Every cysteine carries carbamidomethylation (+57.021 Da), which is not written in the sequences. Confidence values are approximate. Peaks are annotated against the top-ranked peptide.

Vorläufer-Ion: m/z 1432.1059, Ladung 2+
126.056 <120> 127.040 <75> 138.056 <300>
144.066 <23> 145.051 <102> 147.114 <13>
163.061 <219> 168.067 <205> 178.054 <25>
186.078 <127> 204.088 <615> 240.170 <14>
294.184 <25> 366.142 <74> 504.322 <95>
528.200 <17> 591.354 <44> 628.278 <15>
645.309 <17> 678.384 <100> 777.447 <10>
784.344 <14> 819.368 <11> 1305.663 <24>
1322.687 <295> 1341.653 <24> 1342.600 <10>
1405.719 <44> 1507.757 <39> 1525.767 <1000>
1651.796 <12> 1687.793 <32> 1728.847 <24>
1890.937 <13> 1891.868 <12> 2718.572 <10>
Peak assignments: 147.114 y1 | 294.184 y2 | 504.322 y4 | 591.354 y5 | 678.384 y6 | 777.447 y7 | 645.309 b6 | 819.368 b8 | 628.278 b6-NH3 | 138.056 HexNAc fragment | 144.066 HexNAc fragment | 168.067 HexNAc-2H2O | 186.078 HexNAc-H2O | 204.088 HexNAc | 366.142 HexHexNAc | 528.200 Hex2HexNAc | 1322.687 Y0 | 1525.767 Y1 | 1728.847 Y2
Top hit: ALSCN[Glycan:HexNAc2Hex7]VSSPIFK, probability 90%
Formula: C116H191N17O63S; Backbone bonds with an ion: 6 of 11; Protein's organism: Homo sapiens; Observed mass: 2862.197 Da

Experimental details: In terms of species, the sample is from Homo sapiens. Sample conditions: strain: Jurkat clone E6-1; material: cells; medium: RPMI-1640 with 10% FBS. Protease used: trypsin. Acquisition instrument: Q Exactive. The software merged each recognised isotope cluster into one peak at charge 1.